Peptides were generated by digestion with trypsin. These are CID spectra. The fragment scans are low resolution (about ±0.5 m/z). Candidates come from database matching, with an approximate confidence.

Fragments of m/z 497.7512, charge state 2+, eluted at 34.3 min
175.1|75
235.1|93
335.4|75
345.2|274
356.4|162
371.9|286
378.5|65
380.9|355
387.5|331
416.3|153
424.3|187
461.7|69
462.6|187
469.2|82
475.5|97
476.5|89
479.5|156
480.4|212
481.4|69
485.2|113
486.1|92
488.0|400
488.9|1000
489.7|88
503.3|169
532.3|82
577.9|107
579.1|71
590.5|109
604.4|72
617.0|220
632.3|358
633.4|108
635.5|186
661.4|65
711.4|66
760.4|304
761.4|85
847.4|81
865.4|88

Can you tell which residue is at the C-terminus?
Arginine, written R.

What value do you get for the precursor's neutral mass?
993.488 Da [(m/z − 1.00728) × 2].

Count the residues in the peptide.
Length: 9 residues.

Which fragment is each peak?
175.1 y1; 345.2 y3; 416.3 y4; 503.3 y5; 632.3 y6; 760.4 y7; 380.9 y7++; 847.4 y8; 424.3 y8++; 235.1 b2; 371.9 y7-H2O++; 335.4 a3; 488.9 p-H2O++; 633.4 y6 isotope; 761.4 y7 isotope

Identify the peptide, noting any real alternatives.
FSQESAGLR - 99%

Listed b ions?
b2.

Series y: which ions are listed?
y1, y3, y4, y5, y6, y7 and y8.